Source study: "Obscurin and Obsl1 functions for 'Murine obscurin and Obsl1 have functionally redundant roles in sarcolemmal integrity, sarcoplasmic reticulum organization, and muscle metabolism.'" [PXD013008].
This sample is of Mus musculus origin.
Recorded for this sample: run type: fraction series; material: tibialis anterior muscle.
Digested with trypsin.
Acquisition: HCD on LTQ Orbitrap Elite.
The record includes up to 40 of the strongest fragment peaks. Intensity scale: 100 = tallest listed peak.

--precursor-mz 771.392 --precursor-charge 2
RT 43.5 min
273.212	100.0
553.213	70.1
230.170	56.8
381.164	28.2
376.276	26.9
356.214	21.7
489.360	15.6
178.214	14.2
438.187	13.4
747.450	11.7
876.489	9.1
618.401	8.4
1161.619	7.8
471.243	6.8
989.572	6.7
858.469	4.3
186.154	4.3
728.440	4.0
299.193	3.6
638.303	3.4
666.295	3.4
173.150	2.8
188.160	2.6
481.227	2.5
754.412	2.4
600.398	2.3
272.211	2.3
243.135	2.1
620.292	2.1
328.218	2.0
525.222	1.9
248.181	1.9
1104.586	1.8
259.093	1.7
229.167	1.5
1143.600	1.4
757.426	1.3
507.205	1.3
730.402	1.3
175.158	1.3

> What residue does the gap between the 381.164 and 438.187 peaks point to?
Gap 57.023: glycine (G), residue mass 57.021.

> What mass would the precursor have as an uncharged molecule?
The m/z less the proton mass (1.00728), all multiplied by 2, is 1540.769 Da.

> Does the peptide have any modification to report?
Yes, modified as follows: a TMT 6/10/11-plex tag on the N-terminus, trioxidation on C1 and a TMT 6/10/11-plex tag on K9.

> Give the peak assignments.
376.276: y1+ +K[TMT6plex]
489.360: y2+ +L
618.401: y3+ +E
747.450: y4+ +E
876.489: y5+ +E
989.572: y6+ +L
1161.619: y8+ +GD
381.164: b1+ +[TMT6plex]-C[Trioxidation]
438.187: b2+ +G
553.213: b3+ +D
666.295: b4+ +L
858.469: y5-H2O+
1143.600: y8-H2O+
525.222: a3+
638.303: a4+
243.135: internal-LE
259.093: internal-EE
230.170: whole tag

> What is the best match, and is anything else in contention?
[TMT6plex]-C[Trioxidation]GDLEEELK[TMT6plex]
Conf.: 90%

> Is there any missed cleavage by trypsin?
There are none.

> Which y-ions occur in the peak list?
y1, y2, y3, y4, y5, y6 and y8.